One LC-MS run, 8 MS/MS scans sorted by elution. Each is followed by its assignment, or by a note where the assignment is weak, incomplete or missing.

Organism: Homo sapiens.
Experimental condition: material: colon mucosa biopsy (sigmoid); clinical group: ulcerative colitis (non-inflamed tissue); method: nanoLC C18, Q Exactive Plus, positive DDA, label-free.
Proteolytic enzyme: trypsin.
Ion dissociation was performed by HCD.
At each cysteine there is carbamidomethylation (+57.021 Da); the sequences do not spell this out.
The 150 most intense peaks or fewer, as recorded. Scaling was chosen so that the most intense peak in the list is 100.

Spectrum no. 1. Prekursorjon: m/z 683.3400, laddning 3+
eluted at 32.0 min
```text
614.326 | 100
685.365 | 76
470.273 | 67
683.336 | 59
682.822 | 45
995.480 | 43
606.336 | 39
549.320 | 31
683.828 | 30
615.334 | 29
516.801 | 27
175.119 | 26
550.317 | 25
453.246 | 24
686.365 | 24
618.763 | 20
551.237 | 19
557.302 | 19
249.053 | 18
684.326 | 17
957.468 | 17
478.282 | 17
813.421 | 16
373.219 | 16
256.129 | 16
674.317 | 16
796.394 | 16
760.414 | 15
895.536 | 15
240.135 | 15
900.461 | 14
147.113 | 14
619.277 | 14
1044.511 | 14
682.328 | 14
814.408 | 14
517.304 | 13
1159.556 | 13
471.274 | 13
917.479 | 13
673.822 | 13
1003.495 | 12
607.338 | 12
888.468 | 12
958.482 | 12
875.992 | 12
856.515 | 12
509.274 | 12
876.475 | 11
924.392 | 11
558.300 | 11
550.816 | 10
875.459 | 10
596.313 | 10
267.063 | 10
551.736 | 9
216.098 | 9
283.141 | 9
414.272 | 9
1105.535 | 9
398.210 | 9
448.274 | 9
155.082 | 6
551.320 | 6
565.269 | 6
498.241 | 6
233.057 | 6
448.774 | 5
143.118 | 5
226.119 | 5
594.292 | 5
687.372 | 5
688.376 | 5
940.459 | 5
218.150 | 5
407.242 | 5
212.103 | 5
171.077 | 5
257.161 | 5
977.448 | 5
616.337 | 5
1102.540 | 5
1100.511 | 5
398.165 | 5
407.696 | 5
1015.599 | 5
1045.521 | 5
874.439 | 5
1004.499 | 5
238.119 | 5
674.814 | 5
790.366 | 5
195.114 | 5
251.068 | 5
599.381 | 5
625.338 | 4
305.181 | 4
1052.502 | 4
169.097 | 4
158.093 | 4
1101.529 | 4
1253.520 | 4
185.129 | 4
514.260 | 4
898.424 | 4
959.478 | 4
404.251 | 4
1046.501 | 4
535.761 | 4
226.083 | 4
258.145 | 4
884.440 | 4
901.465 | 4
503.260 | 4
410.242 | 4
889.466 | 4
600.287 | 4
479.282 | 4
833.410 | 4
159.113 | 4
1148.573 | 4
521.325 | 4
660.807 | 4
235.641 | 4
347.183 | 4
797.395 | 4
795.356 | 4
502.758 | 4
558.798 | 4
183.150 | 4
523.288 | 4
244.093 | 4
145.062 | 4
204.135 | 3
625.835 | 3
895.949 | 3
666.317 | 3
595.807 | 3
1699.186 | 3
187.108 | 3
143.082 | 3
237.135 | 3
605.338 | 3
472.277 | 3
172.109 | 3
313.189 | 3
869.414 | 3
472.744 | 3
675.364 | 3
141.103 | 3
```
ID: GLVHAAGPGQDSGSQAGSPPTR selected as M+1, highly likely
Monoisotopic mass: 2045.9879 Da | Taxon: Homo sapiens
Annotation: 143.08 = internal-AA; 143.12 = a2; 145.06 = internal-SG; 155.08 = internal-GP; 158.09 = y1-NH3; 175.12 = y1; 195.11 = internal-PP; 212.10 = internal-GPG; 216.10 = internal-SQ; 226.12 = internal-AGP; 235.64 = y4 2+; 237.14 = internal-VH; 244.09 = internal-QD; 283.14 = internal-PGQ; 373.22 = y3; 398.17 = internal-PGQD; 398.21 = y8-H2O 2+; 407.24 = b4; 453.25 = y4-NH3; 470.27 = y4; 471.27 = y4 13C; 472.28 = y4 13C2; 478.28 = b5; 479.28 = b5 13C; 549.32 = b6; 557.30 = y5; 565.27 = b13-H2O 2+; 596.31 = y6-H2O; 606.34 = b7; 607.34 = b7 13C; 614.33 = y6; 615.33 = y6 13C; 616.34 = y6 13C2; 685.37 = y7; 686.37 = y7 13C; 687.37 = y7 13C2; 760.41 = b9; 796.39 = y8-NH3; 797.40 = y8-NH3 13C; 813.42 = y8; 888.47 = b10; 889.47 = b10 13C; 900.46 = y9; 901.47 = y9 13C; 940.46 = y10-NH3; 957.47 = y10; 995.48 = y21 2+; 1003.50 = b11; 1004.50 = b11 13C; 1044.51 = y11; 1045.52 = y11 13C; 1159.56 = y12

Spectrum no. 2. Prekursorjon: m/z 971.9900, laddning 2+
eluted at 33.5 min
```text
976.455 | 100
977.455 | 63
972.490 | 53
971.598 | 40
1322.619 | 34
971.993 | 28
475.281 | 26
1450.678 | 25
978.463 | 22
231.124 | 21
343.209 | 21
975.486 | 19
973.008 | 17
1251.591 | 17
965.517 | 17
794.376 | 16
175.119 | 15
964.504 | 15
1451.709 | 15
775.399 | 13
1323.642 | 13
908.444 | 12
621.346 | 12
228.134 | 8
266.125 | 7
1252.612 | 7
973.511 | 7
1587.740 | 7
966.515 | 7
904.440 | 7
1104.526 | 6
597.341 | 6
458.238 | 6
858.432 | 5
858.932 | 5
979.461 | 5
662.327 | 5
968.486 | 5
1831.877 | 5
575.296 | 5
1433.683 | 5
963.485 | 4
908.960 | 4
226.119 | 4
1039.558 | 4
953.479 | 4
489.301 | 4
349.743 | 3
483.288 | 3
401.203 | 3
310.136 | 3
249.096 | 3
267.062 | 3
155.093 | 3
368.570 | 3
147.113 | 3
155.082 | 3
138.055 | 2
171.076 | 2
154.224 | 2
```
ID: VQKHQAFEAELSANQSR, almost certain
Monoisotopic mass: 1941.9657 Da | Precursor error: -0.1 ppm | Taxon: Homo sapiens
Annotation: 175.12 = y1; 228.13 = b2; 266.13 = internal-HQ; 401.20 = internal-AELS; 475.28 = b4-H2O; 575.30 = y5; 621.35 = b5; 662.33 = y6; 775.40 = y7; 794.38 = y14 2+; 858.43 = y15 2+; 858.93 = y15 2+ 13C; 904.44 = y8; 963.49 = precursor-NH3 2+; 968.49 = b8; 971.99 = precursor 2+; 972.49 = precursor 2+ 13C; 975.49 = y9; 1104.53 = y10; 1251.59 = y11; 1322.62 = y12; 1433.68 = y13-NH3; 1450.68 = y13; 1587.74 = y14

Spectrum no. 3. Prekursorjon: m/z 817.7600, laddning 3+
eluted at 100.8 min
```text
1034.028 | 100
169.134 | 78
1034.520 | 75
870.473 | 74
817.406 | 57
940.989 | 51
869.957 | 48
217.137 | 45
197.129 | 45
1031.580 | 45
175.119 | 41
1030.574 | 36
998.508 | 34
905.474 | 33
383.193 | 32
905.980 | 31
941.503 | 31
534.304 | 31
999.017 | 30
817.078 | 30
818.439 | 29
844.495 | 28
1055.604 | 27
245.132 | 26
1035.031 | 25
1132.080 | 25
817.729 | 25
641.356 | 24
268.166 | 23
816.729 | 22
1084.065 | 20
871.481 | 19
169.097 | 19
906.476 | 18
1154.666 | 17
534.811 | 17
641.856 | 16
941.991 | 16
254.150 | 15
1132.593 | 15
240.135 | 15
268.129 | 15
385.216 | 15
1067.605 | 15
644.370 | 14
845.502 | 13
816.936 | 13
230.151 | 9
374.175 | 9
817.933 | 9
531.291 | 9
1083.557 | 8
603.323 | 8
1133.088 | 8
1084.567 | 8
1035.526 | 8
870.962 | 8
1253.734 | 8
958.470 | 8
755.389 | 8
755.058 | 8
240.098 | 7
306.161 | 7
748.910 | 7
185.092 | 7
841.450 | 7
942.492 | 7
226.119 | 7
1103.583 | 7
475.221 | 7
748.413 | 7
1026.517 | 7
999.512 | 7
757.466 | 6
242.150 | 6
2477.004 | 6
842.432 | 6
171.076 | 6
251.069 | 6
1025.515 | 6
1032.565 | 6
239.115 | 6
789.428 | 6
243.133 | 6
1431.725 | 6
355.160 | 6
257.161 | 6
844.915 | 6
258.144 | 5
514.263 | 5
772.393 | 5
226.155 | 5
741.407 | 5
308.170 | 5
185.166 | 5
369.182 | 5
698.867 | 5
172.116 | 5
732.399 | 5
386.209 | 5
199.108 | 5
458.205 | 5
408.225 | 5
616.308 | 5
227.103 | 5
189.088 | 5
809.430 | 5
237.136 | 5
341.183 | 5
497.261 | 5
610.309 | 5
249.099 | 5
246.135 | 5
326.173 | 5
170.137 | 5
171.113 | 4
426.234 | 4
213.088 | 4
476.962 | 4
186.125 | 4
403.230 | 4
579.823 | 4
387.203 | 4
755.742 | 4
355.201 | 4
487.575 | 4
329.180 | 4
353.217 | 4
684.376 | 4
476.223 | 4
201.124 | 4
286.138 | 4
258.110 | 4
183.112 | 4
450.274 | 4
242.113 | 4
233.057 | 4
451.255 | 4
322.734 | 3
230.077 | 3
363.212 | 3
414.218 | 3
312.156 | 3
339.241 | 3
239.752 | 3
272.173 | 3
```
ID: TSPVADAAGWVDVDKETLQHRR, highly likely
Monoisotopic mass: 2450.2302 Da | Precursor error: +11.4 ppm | Taxon: Homo sapiens
Annotation: 171.08 = b2-H2O; 175.12 = y1; 189.09 = b2; 258.11 = internal-ADA; 258.14 = a3; 268.13 = b3-H2O; 268.17 = internal-PVA; 286.14 = b3; 355.20 = internal-SPVA; 383.19 = internal-PVAD; 385.22 = b4; 451.26 = y3-NH3; 458.21 = internal-GWVD; 534.30 = y8 2+; 641.36 = y10 2+; 641.86 = y10 2+ 13C; 698.87 = y11 2+; 748.41 = y12 2+; 748.91 = y12 2+ 13C; 755.06 = y20 3+; 755.39 = y20 3+ 13C; 841.45 = y13 2+; 869.96 = y14 2+; 905.47 = y15 2+; 905.98 = y15 2+ 13C; 906.48 = y15 2+ 13C2; 940.99 = y16 2+; 998.51 = y17 2+; 999.02 = y17 2+ 13C; 999.51 = y17 2+ 13C2; 1025.52 = y18-NH3 2+; 1034.03 = y18 2+; 1067.61 = y8; 1083.56 = y19 2+; 1084.07 = y19 2+ 13C; 1084.57 = y19 2+ 13C2; 1132.08 = y20 2+
Another precursor seems to contribute: MLETKWSLLQQQK (2+, m/z 816.94): 245.13 = b2; 374.18 = b3; 403.23 = y3; 475.22 = b4; 531.29 = y4; 644.37 = y5; 844.50 = y7; 1030.57 = y8

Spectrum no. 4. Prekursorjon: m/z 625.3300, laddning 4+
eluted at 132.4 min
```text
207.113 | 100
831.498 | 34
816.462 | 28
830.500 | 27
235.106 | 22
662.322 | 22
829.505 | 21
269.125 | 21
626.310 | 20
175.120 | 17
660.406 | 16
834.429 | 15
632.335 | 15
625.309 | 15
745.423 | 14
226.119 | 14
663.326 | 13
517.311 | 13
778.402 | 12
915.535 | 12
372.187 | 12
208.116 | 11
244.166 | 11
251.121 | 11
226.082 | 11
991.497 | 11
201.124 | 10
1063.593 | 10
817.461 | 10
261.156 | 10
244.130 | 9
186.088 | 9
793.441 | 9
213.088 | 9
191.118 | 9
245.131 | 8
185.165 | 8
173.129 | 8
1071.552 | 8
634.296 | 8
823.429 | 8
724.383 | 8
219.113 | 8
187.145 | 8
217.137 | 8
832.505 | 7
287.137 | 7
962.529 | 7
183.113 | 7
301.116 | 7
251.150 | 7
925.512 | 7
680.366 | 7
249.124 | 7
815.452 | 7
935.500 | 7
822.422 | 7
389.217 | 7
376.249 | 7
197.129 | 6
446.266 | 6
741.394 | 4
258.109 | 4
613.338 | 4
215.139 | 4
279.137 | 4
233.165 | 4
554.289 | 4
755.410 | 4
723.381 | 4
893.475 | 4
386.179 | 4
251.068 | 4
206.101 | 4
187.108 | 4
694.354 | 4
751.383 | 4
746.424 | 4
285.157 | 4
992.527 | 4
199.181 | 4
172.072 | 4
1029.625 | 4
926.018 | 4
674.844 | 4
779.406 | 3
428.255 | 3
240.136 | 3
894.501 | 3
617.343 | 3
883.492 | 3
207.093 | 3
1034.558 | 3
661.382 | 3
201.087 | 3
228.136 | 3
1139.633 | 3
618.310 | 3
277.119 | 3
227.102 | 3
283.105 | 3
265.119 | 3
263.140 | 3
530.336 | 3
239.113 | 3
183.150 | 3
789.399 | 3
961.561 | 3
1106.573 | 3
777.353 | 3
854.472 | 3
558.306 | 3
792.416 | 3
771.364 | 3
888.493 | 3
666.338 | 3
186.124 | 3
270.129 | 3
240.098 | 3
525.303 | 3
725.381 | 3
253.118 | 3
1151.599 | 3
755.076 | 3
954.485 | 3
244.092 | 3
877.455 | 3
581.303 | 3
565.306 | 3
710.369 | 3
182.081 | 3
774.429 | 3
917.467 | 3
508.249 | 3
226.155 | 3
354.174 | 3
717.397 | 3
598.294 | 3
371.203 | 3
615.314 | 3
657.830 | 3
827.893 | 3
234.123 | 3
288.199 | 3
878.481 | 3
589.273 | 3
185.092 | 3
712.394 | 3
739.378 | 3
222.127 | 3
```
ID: SFEN[+0.9840]GIGKELHEQLVALDKQNK, highly likely
Monoisotopic mass: 2497.2813 Da | Precursor error: +3.8 ppm | Taxon: Homo sapiens
Annotation: 207.11 = a2; 208.12 = a2 13C; 228.14 = internal-GIG; 235.11 = b2; 244.13 = y2-NH3; 261.16 = y2; 371.20 = y3-H2O; 372.19 = y3-NH3; 389.22 = y3; 428.26 = internal-IGKE; 508.25 = internal-LHEQ; 517.31 = y4; 598.29 = b11-H2O 2+; 615.31 = y5-NH3; 617.34 = y16 3+; 632.34 = y5; 712.39 = y19 3+; 745.42 = y6; 746.42 = y6 13C; 816.46 = y7; 817.46 = y7 13C; 877.46 = b16 2+; 888.49 = y15-NH3 2+; 915.54 = y8; 925.51 = y16 2+; 926.02 = y16 2+ 13C; 991.50 = b18 2+; 1139.63 = y10-NH3

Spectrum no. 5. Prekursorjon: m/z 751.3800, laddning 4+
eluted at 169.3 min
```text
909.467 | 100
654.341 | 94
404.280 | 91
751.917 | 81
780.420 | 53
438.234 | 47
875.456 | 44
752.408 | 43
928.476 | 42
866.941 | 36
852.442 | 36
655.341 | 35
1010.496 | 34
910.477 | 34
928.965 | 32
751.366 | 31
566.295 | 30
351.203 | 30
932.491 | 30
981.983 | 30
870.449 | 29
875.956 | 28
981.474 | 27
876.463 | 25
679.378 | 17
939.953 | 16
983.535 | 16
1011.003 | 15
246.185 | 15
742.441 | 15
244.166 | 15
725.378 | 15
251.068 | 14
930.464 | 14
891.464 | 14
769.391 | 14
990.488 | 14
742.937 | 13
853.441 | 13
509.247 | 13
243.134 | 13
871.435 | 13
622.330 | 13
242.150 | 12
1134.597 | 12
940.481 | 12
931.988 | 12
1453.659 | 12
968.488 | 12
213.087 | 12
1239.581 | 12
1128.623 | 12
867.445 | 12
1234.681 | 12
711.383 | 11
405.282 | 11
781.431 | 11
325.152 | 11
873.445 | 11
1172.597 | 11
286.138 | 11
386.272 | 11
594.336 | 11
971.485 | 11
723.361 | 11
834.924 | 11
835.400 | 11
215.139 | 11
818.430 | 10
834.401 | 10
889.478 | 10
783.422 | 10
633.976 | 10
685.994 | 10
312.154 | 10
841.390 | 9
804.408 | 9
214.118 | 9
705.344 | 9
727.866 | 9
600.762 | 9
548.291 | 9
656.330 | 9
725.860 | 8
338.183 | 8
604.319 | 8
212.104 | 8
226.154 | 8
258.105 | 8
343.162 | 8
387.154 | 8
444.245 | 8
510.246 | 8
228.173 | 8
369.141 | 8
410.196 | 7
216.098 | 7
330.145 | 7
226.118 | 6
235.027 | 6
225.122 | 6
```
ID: LSHNGIFTLYSYRDPNTIETLQSFGK selected as M+1, about even; or LSHNGIFTLYSYRDPN[+0.9840]TIETLQSFGK, about even
A deamidated peptide is hard to tell from a heavier isotope of the unmodified one.
Taxon: Homo sapiens
Annotation, taking the likeliest candidate: 338.18 = b3; 351.20 = y3; 438.23 = y4; 509.25 = b5; 510.25 = b5 13C; 548.29 = y5-H2O; 566.30 = y5; 594.34 = a6; 604.32 = b6-H2O; 622.33 = b6; 656.33 = internal-PNTIET; 679.38 = y6; 725.38 = y13 2+; 769.39 = b7; 780.42 = y7; 781.43 = y7 13C; 834.40 = b14 2+; 852.44 = b8-H2O; 853.44 = b8-H2O 13C; 870.45 = b8; 891.46 = y8-H2O; 909.47 = y8; 910.48 = y8 13C; 928.48 = y16 2+; 939.95 = b16 2+; 981.47 = b17-H2O 2+; 981.98 = b17-H2O 2+ 13C; 983.54 = b9; 990.49 = b17 2+

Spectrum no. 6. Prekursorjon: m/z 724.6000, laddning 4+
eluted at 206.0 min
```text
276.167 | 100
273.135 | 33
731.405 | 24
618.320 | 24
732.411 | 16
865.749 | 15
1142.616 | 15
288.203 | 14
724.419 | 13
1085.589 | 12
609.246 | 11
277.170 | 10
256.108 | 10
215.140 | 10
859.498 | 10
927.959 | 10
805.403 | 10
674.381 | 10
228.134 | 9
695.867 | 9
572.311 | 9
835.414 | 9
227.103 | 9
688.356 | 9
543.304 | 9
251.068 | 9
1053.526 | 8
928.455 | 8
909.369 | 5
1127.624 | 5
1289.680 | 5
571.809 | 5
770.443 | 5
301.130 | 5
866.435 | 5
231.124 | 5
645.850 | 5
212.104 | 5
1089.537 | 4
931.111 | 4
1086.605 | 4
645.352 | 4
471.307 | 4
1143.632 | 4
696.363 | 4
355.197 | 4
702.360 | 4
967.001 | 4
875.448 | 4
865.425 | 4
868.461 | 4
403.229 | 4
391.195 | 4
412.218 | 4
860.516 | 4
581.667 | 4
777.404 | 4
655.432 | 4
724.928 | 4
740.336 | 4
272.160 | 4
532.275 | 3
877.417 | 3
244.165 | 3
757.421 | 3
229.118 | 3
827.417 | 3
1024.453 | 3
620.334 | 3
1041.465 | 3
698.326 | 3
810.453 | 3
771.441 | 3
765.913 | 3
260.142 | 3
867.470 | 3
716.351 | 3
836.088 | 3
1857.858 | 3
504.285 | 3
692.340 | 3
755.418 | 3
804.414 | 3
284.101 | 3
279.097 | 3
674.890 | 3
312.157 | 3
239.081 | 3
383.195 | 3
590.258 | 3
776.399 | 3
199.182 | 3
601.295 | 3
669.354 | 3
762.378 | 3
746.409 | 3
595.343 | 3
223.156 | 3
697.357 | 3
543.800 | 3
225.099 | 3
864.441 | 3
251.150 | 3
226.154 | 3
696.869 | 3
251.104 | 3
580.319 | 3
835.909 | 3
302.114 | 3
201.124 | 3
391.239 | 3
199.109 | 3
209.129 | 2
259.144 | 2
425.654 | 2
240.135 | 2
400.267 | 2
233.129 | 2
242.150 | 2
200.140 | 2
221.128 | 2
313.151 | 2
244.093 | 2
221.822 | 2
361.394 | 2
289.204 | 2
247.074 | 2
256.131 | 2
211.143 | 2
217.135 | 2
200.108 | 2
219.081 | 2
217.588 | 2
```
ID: NWDDMKHLWDYTFGPEKLNIDTR selected as M+1, highly likely
Monoisotopic mass: 2893.3494 Da | Taxon: Homo sapiens
Annotation: 199.11 = internal-PE-CO; 200.14 = internal-LN-CO; 201.12 = internal-ID-CO; 219.08 = internal-DM-CO; 223.16 = internal-HL-CO; 227.10 = internal-PE; 228.13 = internal-LN; 229.12 = internal-ID; 247.07 = internal-DM; 251.10 = internal-DY-CO; 251.15 = internal-HL; 259.14 = y2-NH3; 260.14 = internal-MK; 273.14 = a2; 276.17 = y2; 277.17 = y2 13C; 279.10 = internal-DY; 284.10 = b2-NH3; 301.13 = b2; 302.11 = internal-WD; 355.20 = internal-PEK; 391.20 = y3; 412.22 = internal-GPEK; 504.29 = y4; 543.30 = y9 2+; 571.81 = y10 2+; 572.31 = y10 2+ 13C; 601.30 = y5-NH3; 618.32 = y5; 645.35 = y11 2+; 645.85 = y11 2+ 13C; 695.87 = y12 2+; 696.36 = y12 2+ 13C; 696.87 = y12 2+ 13C2; 702.36 = y17 3+; 731.41 = y6; 732.41 = y6 13C; 777.40 = y13 2+; 859.50 = y7; 865.43 = y21 3+; 909.37 = b7-H2O; 927.96 = y15 2+; 928.46 = y15 2+ 13C; 1085.59 = y9; 1142.62 = y10; 1289.68 = y11

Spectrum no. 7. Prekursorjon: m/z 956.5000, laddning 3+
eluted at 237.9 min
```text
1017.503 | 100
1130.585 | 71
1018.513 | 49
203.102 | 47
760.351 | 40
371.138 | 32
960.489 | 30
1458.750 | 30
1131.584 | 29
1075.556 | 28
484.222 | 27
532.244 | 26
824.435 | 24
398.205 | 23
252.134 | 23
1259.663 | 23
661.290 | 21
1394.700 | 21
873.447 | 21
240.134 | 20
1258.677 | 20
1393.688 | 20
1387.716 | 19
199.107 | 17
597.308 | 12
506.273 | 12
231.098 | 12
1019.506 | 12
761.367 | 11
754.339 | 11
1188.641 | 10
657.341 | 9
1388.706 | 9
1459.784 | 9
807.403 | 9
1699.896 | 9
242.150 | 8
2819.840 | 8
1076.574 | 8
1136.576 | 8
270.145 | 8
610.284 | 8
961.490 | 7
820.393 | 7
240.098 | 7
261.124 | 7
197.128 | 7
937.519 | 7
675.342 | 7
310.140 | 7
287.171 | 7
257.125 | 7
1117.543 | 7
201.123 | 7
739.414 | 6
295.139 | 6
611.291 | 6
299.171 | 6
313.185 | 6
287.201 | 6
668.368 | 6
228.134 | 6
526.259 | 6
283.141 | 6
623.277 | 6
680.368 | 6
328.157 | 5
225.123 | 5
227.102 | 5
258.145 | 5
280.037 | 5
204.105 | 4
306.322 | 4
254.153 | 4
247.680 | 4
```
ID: TEPTAQQNLALQLAEKLGSLVENNER selected as M+1, less likely; or TEPTAQQN[+0.9840]LALQLAEKLGSLVENNER, less likely; or TEPTAQQ[+0.9840]NLALQLAEKLGSLVENNER, less likely
Annotation, taking the likeliest candidate: 199.11 = internal-PT; 201.12 = internal-SL; 203.10 = a2; 204.11 = a2 13C; 227.10 = internal-EP; 228.13 = internal-NL; 231.10 = b2; 240.13 = internal-EK-H2O; 242.15 = internal-LQ; 252.13 = internal-PTA-H2O; 257.13 = internal-QQ; 258.15 = internal-EK; 270.15 = internal-PTA; 299.17 = internal-NLA; 310.14 = b3-H2O; 313.19 = internal-ALQ; 398.21 = internal-PTAQ; 526.26 = internal-PTAQQ; 532.24 = y4; 610.28 = b6-H2O; 611.29 = b6-H2O 13C; 661.29 = y5; 760.35 = y6; 873.45 = y7; 960.49 = y8; 961.49 = y8 13C; 1017.50 = y9; 1018.51 = y9 13C; 1130.59 = y10; 1131.58 = y10 13C; 1258.68 = y11; 1387.72 = y12; 1458.75 = y13; 1699.90 = y15

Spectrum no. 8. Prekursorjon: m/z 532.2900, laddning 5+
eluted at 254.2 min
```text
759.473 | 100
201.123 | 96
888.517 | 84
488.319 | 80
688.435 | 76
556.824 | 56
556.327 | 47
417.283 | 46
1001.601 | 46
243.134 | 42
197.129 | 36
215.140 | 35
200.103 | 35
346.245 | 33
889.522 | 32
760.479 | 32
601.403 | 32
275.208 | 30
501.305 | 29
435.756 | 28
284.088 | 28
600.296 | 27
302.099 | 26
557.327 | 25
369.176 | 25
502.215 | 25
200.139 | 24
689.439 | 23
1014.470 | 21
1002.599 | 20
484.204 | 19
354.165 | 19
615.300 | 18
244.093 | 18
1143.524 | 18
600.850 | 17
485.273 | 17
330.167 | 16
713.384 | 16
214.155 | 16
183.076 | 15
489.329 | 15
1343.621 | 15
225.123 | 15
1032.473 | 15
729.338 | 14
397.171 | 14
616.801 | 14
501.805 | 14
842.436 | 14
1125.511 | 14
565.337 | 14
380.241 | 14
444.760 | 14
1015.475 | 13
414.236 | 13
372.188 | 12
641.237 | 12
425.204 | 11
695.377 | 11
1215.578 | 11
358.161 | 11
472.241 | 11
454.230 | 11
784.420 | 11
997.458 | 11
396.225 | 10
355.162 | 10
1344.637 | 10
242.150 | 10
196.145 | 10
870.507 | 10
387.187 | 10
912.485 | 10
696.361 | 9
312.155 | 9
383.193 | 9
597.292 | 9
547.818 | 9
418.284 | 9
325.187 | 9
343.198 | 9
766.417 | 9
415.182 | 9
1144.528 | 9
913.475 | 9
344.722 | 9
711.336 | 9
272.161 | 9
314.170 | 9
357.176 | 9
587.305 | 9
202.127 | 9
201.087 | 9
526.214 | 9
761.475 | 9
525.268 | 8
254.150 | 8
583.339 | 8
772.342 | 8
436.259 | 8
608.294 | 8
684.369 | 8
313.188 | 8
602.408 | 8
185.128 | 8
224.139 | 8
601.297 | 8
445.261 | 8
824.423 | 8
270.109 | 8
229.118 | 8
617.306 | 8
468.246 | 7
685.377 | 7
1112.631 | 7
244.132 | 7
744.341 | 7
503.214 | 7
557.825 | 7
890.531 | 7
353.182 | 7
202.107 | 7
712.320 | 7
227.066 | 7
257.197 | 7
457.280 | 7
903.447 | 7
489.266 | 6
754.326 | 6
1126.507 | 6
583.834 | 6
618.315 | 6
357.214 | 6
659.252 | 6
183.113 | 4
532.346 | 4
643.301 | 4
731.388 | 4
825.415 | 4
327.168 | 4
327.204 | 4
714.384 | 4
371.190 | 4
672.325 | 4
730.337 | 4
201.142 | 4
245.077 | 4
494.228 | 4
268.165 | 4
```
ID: SLEGDLEDLKDQIAQLEASLAAAKK selected as M+1, highly likely
Monoisotopic mass: 2655.3967 Da | Taxon: Homo sapiens
Annotation: 183.08 = internal-EA-H2O; 183.11 = b2-H2O; 185.13 = internal-IA; 200.10 = internal-AQ; 200.14 = internal-AK; 201.09 = internal-EA; 201.12 = b2; 201.14 = internal-AK 13C; 202.13 = b2 13C; 214.16 = internal-QI-CO; 215.14 = internal-LE-CO; 225.12 = internal-LE-H2O; 227.07 = internal-ED-H2O; 229.12 = internal-DL; 242.15 = internal-QI; 243.13 = internal-LE; 244.09 = internal-DQ; 244.13 = internal-KD; 245.08 = internal-ED; 254.15 = internal-ASL-H2O; 257.20 = y2-H2O; 272.16 = internal-ASL; 275.21 = y2; 284.09 = internal-EGD-H2O; 302.10 = internal-EGD; 312.16 = b3-H2O; 313.19 = internal-QIA; 314.17 = internal-LEA; 327.20 = internal-LAAA; 330.17 = b3; 343.20 = internal-ASLA; 344.72 = y7 2+; 346.25 = y3; 353.18 = internal-QLE-H2O; 357.18 = internal-DQI; 357.21 = internal-DLK; 358.16 = internal-DLE; 369.18 = b4-H2O; 371.19 = internal-QLE; 372.19 = internal-KDQ; 380.24 = y8 2+; 387.19 = b4; 415.18 = internal-LEGD; 417.28 = y4; 418.28 = y4 13C; 435.76 = y9-H2O 2+; 436.26 = y9-H2O 2+ 13C; 444.76 = y9 2+; 445.26 = y9 2+ 13C; 472.24 = internal-DLKD; 484.20 = b5-H2O; 485.27 = internal-LKDQ; 488.32 = y5; 501.31 = y10 2+; 501.81 = y10 2+ 13C; 502.22 = b5; 503.21 = b5 13C; 556.33 = y11-H2O 2+; 556.82 = y11-NH3 2+; 557.33 = y11-NH3 2+ 13C; 557.83 = y11-NH3 2+ 13C2; 565.34 = y11 2+; 587.31 = a6; 597.29 = b6-H2O; 600.85 = y12 2+; 601.40 = y6; 602.41 = y6 13C; 608.29 = b11 2+; 615.30 = b6; 672.33 = b12 2+; 688.44 = y7; 689.44 = y7 13C; 744.34 = b7; 759.47 = y8; 760.48 = y8 13C; 870.51 = y9-H2O; 888.52 = y9; 889.52 = y9 13C; 890.53 = y9 13C2; 1001.60 = y10; 1002.60 = y10 13C; 1112.63 = y11-NH3; 1215.58 = b11; 1343.62 = b12